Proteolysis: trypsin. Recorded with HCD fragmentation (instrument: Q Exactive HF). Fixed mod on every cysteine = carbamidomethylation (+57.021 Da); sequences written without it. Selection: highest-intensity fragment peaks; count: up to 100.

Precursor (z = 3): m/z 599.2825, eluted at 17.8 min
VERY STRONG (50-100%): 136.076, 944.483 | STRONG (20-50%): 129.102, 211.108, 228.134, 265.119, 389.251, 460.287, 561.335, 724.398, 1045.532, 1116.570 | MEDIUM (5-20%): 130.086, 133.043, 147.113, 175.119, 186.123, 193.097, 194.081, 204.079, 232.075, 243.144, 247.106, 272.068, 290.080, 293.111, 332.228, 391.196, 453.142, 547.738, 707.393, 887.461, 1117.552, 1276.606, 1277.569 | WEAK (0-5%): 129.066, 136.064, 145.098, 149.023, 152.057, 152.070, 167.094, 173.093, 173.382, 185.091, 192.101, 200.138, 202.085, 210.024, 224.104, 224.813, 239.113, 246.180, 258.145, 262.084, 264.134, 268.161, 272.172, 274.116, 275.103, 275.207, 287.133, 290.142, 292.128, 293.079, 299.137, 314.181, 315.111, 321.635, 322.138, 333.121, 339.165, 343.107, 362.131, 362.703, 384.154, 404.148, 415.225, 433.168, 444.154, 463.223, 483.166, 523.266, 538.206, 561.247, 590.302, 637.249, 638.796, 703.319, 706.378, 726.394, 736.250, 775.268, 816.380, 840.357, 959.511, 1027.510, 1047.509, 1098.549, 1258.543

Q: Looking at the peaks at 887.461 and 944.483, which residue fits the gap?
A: Gap 57.022: glycine (G), residue mass 57.021.

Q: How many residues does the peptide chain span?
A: 16 amino acid residues.

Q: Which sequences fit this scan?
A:
1) VQYECATGYYTAGGKK	firm, 99%

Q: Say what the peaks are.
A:
147.113 → y1
275.207 → y2
332.228 → y3
389.251 → y4
460.287 → y5
561.335 → y6
724.398 → y7
362.703 → y7²⁺
887.461 → y8
944.483 → y9
1045.532 → y10
523.266 → y10²⁺
1116.570 → y11
1276.606 → y12
638.796 → y12²⁺
703.319 → y13²⁺
228.134 → b2
391.196 → b3
129.102 → y1-H2O
130.086 → y1-NH3
1027.510 → y10-H2O
1098.549 → y11-H2O
211.108 → b2-NH3
200.138 → a2
129.066 → int AG
145.098 → int AT-CO
173.093 → int AT
186.123 → int GK
204.079 → int CA-CO
232.075 → int CA
243.144 → int GGK
247.106 → int YT-H2O
262.084 → int EC-CO
264.134 → int QY-CO
265.119 → int YT
272.068 → int EC-H2O
275.103 → int YE-H2O
287.133 → int TAGG
290.080 → int EC
292.128 → int QY
293.111 → int YE
314.181 → int AGGK
315.111 → int CAT-H2O
322.138 → int TGY
333.121 → int CAT
384.154 → int GYY
453.142 → int YEC
133.043 → imm. C(cam)
136.076 → imm. Y

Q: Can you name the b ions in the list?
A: b2 and b3.

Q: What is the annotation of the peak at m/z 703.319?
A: The ion y13²⁺ accounts for m/z 703.319: the last 13 residues (ECATGYYTAGGKK), charge 2+.

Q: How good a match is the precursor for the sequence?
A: Calculation gives m/z 599.2822, hence an error of +0.5 ppm.